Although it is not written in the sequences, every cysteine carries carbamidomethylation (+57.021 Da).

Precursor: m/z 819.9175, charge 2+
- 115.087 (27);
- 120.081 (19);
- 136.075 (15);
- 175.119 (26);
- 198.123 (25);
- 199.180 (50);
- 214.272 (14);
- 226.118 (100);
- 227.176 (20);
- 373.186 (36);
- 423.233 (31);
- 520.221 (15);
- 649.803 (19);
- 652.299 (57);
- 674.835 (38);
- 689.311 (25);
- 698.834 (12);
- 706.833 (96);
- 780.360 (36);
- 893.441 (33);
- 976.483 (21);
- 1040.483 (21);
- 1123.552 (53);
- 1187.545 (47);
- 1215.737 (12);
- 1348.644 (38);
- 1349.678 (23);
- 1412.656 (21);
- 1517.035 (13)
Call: IIPQFM[+15.9949]LQGGDFTR
Certainty: 0.99
Formula: C74H115N19O21S
Precursor mass error: -1.9 ppm
Matched intensity: 79%
Taxon: Aspergillus brasiliensis
Neutral mass: 1637.820 Da
Labelled peaks: y1 +R at 175.119; y3 +FT at 423.233; y6 +GGD at 652.299; y7 +Q at 780.360; y8 +L at 893.441; y9 +M[+15.9949] at 1040.483; y10 +F at 1187.545; y12 +PQ at 1412.656; y12++ at 706.833; b2 +II at 227.176; y9-CH4SO at 976.483; y10-CH4SO at 1123.552; y12-CH4SO++ at 674.835; a2 at 199.180; int PQ-CO at 198.123; int PQ at 226.118; int PQF at 373.186; int PQFM[+15.9949] at 520.221; imm F at 120.081

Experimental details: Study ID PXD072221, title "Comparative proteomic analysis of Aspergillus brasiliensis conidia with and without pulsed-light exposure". Species: Aspergillus brasiliensis CBS 101740. Digestion of the proteins employed trypsin. Spectrometer: Q Exactive HF.